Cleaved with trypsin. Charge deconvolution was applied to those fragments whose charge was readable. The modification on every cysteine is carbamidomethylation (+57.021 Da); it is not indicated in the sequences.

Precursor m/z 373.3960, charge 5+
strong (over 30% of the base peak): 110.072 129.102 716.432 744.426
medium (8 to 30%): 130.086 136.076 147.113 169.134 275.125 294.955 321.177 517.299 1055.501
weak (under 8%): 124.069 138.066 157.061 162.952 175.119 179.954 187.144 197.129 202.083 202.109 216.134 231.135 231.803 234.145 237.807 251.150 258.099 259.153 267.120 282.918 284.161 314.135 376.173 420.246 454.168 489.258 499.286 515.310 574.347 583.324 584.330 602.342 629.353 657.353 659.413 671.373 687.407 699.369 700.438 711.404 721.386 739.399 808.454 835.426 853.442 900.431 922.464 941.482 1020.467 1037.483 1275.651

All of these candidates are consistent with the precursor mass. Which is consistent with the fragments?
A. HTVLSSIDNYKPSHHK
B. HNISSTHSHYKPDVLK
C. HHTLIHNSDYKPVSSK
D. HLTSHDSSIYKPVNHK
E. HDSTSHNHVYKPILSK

Answer: C (HHTLIHNSDYKPVSSK). Matches (b and y ions) = 2 for A, 1 for B, 15 for C, 3 for D and 2 for E.

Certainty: very high
Peak labels:
- immonium H, 110.072
- y1-18, 129.102
- y1-17, 130.086
- immonium Y, 136.076
- b2^2, 138.066
- y1, 147.113
- internal PV-28, 169.134
- internal PV, 197.129
- internal NS, 202.083
- y2-18, 216.134
- y2, 234.145
- internal IH, 251.150
- y5^2, 259.153
- b2, 275.125
- internal PVS, 284.161
- y3, 321.177
- b3, 376.173
- y4, 420.246
- internal HNSD, 454.168
- b4, 489.258
- y5-18, 499.286
- y5, 517.299
- a5, 574.347
- b5-18, 584.330
- b5, 602.342
- a6, 711.404
- b6-18, 721.386
- b6, 739.399
- y7, 808.454
- b7-18, 835.426
- b7, 853.442
- b8-18, 922.464
- b9-18, 1037.483
- b9, 1055.501